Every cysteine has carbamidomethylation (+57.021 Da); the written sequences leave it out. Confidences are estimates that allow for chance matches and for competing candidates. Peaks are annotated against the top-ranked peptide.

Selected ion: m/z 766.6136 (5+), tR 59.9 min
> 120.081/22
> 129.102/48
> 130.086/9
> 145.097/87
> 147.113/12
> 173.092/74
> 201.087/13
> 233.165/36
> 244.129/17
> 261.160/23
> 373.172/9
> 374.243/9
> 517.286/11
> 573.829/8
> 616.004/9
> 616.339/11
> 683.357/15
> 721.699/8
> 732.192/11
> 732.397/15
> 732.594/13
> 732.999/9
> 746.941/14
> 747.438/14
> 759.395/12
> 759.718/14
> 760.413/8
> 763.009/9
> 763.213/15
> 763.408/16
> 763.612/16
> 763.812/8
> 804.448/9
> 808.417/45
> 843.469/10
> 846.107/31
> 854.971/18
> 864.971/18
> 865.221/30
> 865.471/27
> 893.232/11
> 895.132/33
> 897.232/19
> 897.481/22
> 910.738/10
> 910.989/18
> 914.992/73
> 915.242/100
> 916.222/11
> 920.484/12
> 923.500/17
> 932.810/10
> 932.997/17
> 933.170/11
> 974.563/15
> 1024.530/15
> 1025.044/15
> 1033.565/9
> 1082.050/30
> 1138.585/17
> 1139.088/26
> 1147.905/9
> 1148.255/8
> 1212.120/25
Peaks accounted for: imm. F at 120.081 | y1-H2O+ at 129.102 | y1-NH3+ at 130.086 | a2+ at 145.097 | y1+ at 147.113 | b2+ at 173.092 | int. AE at 201.087 | int. LF-CO at 233.165 | b3+ at 244.129 | int. LF at 261.160 | b4+ at 373.172 | int. ILF at 374.243 | b10++ at 517.286 | b11++ at 573.829 | y15+++ at 616.004 | y15+++ isotope at 616.339 | y17+++ at 683.357 | y18+++ at 721.699 | y31^5 at 732.192 | y31^5 isotope at 732.397 | y31^5 2nd isotope at 732.594 | y12++ at 746.941 | y12++ isotope at 747.438 | y19+++ at 759.395 | p-H2O^5 at 763.009 | p-NH3^5 at 763.213 | p-NH3^5 isotope at 763.408 | p-NH3^5 2nd isotope at 763.612 | p-NH3^5 3rd isotope at 763.812 | y13++ at 804.448 | y20+++ at 808.417 | y21+++ at 846.107 | y14++ at 854.971 | y22+++ at 895.132 | y15-NH3++ at 914.992 | b9+ at 920.484 | y15++ at 923.500 | y17++ at 1024.530 | b10+ at 1033.565 | y18++ at 1082.050 | y19++ at 1138.585 | y19++ isotope at 1139.088 | y20++ at 1212.120
Peptide call: TAAESFKGKILFIFIDSDHTDNQRILEFFGLKK (confidence 0.99)
Mods: none | Share of listed intensity explained: 70% | Measured neutral mass: 3828.032 Da

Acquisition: The sample is from Homo sapiens. The digest was prepared with trypsin. For these spectra the fragmentation method was HCD.